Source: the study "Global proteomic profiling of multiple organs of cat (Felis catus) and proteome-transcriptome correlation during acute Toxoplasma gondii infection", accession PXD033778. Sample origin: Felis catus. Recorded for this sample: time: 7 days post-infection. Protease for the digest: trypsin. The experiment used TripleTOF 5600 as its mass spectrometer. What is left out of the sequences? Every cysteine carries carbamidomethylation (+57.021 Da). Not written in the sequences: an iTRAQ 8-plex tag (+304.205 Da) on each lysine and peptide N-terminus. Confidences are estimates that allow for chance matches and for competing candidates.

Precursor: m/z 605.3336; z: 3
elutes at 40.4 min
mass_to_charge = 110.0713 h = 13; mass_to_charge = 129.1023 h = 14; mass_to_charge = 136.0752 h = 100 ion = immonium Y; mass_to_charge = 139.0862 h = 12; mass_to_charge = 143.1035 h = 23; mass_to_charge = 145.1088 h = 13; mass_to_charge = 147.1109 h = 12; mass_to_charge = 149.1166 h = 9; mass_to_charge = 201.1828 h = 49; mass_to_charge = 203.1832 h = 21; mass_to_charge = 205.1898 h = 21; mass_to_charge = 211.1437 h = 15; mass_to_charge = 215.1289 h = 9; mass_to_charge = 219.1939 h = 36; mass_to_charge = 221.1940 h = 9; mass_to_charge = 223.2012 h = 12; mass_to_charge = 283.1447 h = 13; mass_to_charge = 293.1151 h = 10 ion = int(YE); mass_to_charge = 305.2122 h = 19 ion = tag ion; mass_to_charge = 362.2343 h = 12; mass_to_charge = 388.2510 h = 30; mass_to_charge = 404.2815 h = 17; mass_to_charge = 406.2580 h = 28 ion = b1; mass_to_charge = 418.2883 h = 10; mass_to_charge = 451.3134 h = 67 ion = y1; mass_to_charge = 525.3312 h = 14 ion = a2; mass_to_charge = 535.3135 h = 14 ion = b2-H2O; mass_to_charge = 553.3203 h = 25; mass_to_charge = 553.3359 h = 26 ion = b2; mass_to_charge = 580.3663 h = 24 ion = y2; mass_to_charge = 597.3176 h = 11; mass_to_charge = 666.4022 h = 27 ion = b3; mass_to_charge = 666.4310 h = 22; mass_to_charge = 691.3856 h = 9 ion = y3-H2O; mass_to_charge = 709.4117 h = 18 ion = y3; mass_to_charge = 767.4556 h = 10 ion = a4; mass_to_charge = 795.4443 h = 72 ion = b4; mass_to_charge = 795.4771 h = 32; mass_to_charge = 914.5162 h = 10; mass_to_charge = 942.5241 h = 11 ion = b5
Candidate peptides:
1) TFLEFYEEK [99%]
Calculated monoisotopic mass: 1812.9759 Da
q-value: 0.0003
Observed mass: 1812.979 Da